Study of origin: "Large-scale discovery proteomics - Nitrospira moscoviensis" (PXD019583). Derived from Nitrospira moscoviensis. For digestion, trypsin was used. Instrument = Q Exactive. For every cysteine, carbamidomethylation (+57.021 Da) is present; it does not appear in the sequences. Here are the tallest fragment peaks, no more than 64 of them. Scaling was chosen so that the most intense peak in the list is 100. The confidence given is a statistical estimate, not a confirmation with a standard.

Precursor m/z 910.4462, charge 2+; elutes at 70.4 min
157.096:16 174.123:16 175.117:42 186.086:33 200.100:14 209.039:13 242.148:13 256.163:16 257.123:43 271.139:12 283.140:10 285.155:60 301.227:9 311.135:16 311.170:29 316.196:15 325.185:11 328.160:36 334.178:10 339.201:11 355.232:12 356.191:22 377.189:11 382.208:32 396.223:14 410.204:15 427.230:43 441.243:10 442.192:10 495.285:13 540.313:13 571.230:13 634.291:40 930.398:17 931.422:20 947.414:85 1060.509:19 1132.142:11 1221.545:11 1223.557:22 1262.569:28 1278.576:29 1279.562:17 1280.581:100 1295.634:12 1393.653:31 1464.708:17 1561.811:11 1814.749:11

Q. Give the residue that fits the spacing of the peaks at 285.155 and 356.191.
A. The gap comes to 71.036. The residue that fits is alanine (A), residue mass 71.037.

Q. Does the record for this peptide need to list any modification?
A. Yes. Modification list: oxidation on W15.

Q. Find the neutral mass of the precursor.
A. It is 1818.878 Da, since (m/z − 1.00728) × 2 gives that value.

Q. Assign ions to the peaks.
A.
157.096: b2
175.117: y1
186.086: internal GQ
200.100: internal QA
242.148: internal AIG
256.163: internal AAI
257.123: internal GQA
271.139: internal QAA
285.155: b3
328.160: internal GQAA
356.191: b4
377.189: y2
410.204: b5-NH3
427.230: b5
442.192: internal PTDQ
540.313: b6
571.230: internal PTDQE
634.291: y4
930.398: y7-NH3
947.414: y7
1060.509: y8
1223.557: y9
1262.569: y10-H2O
1280.581: y10
1393.653: y11
1464.708: y12

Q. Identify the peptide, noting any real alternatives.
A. {"VGQAAIGYIPTDQEW[Oxidation]R": "probable"}

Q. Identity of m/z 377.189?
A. m/z 377.189 corresponds to y2, i.e. the last 2 residues (WR), charge 1+.

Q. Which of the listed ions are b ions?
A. b2, b3, b4, b5 and b6.